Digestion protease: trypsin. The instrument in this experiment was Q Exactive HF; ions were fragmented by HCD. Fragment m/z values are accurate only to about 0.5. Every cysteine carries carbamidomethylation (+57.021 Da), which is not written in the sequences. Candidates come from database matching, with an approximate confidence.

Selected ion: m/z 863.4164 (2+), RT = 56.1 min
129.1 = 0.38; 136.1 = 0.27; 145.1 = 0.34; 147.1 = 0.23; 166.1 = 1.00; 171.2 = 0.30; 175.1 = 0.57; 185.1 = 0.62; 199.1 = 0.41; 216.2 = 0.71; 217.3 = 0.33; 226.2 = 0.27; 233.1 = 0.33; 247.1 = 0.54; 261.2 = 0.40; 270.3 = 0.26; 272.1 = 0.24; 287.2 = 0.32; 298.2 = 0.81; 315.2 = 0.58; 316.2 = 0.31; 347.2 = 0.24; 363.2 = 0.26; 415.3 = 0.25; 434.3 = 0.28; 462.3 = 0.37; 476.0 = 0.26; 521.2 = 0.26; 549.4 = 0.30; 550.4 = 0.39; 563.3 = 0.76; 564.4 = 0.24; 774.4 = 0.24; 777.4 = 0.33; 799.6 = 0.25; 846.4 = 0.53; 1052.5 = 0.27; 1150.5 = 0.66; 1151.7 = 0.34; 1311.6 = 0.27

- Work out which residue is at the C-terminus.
  The residue is lysine (K).

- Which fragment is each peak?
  {"147.1": "y1 +K", "261.2": "y2 +N", "521.2": "y4 +EM", "1052.5": "y9", "145.1": "b2 +SG", "216.2": "b3 +A", "315.2": "b4 +V", "462.3": "b5 +F", "129.1": "y1-18", "287.2": "a4", "434.3": "a5"}

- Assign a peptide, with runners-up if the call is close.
  SGAVFVIANSCVEMNK
Certainty: confident

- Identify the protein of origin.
  N-acetylgalactosamine kinase (GALK2, Q01415), residues 219 to 234.